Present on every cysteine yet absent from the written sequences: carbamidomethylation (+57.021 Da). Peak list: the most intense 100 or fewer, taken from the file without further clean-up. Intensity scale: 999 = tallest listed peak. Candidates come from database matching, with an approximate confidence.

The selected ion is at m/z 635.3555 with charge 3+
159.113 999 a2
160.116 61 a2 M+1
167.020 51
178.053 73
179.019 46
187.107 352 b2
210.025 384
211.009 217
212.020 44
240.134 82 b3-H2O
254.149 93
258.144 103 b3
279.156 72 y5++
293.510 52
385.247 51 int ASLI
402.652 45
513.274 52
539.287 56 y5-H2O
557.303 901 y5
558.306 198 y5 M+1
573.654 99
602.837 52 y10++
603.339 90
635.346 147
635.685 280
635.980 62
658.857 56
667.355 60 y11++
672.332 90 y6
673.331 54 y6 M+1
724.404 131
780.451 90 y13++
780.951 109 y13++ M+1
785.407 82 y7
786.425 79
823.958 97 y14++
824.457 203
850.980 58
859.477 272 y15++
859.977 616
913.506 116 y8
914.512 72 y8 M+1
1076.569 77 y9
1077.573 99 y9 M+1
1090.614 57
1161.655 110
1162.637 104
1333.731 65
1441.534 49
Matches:
1) SVASLIEKYKLDPSTPR, 0.99
PTMs: none | Calculated monoisotopic mass: 1903.0415 Da | Precursor mass error: +1.7 ppm | Share of listed intensity explained: 56% | Precursor neutral mass: 1903.045 Da

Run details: The study covers Leishmania tarentolae and Trypanosoma cruzi cruzi. The proteins had been digested by trypsin. Acquired on Q Exactive.